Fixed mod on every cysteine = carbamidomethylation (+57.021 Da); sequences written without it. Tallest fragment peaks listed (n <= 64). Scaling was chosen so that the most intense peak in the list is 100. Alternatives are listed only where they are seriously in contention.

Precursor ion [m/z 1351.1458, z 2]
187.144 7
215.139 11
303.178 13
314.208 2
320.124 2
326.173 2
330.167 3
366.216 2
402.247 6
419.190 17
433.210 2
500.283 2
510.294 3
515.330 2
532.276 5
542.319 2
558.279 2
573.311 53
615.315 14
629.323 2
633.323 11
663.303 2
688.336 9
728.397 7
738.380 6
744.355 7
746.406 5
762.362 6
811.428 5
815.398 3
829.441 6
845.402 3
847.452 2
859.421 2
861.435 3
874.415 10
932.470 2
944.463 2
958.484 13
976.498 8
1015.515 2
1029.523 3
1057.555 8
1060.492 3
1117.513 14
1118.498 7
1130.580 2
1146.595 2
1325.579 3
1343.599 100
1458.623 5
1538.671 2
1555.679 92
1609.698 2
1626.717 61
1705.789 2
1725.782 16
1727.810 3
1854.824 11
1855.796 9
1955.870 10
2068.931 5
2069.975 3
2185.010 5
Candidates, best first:
- TIVGFDLTEVAPDPEGGEWDGNVGAR: 99%
Modified residues: none; Molecular formula: C118H177N31O42; Theoretical neutral mass: 2700.2667 Da; Share of listed intensity explained: 84%; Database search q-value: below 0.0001; Protein match: Agmatinase (MXAN_4431, Q1D421); Organism: Myxococcus xanthus; Stretches of unproven order: T1-I2, G4-D6, P14-E15, G17-E18, G21-N22, G24-R26
Interpreted peaks:
ion	m/z
y3	303.18
y4	402.25
y6	573.31
y7	688.34
y8	874.42
y10	1060.49
y11	1117.51
y13	1343.60
y14	1458.62
y15	1555.68
y16	1626.72
y17	1725.78
y18	1854.82
y19	1955.87
b2	215.14
b3	314.21
b6	633.32
b7	746.41
b8	847.45
b9	976.50
b11	1146.60
y13-18	1325.58
y13-18(2+)	663.30
y16-17	1609.70
b5-18	500.28
b6-18	615.32
b7-18	728.40
b8-18	829.44
b9-18	958.48
b10-18	1057.56
a2	187.14
int. GFD	320.12
int. DLT	330.17
int. VGFD	419.19
int. GFDL	433.21

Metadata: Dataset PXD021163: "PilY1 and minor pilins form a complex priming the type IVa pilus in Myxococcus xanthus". The sample was sourced from Myxococcus xanthus DK 1622. The sample: strain: DK1622 derivative. The protease used was trypsin. The mass spectrometer used for acquisition was Q Exactive.